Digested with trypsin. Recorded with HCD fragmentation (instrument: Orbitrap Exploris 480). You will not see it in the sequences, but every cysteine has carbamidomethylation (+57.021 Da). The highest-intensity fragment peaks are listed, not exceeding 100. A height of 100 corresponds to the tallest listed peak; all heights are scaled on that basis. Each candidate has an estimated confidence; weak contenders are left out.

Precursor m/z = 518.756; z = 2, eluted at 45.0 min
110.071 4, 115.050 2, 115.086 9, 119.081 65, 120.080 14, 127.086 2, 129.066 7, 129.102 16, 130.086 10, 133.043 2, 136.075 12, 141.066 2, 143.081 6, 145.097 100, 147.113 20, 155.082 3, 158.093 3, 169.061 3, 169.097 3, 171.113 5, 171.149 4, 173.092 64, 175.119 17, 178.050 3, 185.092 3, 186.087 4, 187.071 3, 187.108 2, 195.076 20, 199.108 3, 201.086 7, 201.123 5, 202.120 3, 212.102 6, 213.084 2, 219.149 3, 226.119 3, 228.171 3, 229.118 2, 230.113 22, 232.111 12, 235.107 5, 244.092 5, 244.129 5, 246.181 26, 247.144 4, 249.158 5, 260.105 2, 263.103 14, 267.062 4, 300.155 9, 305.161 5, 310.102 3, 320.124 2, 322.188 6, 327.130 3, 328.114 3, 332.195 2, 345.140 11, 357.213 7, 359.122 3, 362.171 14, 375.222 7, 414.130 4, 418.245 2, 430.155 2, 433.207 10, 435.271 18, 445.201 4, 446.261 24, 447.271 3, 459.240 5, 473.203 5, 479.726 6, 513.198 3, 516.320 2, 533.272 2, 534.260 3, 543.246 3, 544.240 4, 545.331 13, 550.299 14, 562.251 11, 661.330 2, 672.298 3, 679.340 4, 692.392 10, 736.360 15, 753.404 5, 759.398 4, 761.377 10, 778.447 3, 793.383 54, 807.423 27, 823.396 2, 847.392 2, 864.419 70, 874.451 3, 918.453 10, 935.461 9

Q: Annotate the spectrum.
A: {"175.119": "y1 +R", "322.188": "y2 +F", "435.271": "y3 +L", "550.299": "y4 +D", "679.340": "y5 +E", "736.360": "y6 +G", "793.383": "y7 +G", "864.419": "y8 +A", "935.461": "y9 +A", "173.092": "b2 +TA", "244.129": "b3 +A", "158.093": "y1-NH3", "305.161": "y2-NH3", "418.245": "y3-NH3", "533.272": "y4-NH3", "661.330": "y5-H2O", "847.392": "y8-NH3", "155.082": "b2-H2O", "226.119": "b3-H2O", "145.097": "a2", "115.050": "int(GG)", "115.086": "int(AA-CO)", "129.066": "int(AG)", "143.081": "int(AA)", "169.061": "int(GE-H2O)", "186.087": "int(AGG)", "187.071": "int(GE)", "201.123": "int(DL-CO)", "229.118": "int(DL)", "244.092": "int(GGE)", "359.122": "int(GGED)", "120.080": "Imm-F"}

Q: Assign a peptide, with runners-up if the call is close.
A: TAAGGEDLFR
Est. probability: 99%
Probably co-isolated: TQDFVAEVK, 2+, precursor 518.77. Ions: y1 147.113, b2 230.113, y2 246.181, b3 345.140, y3 375.222, y4 446.261, y5 545.331, y6 692.392, y7 807.423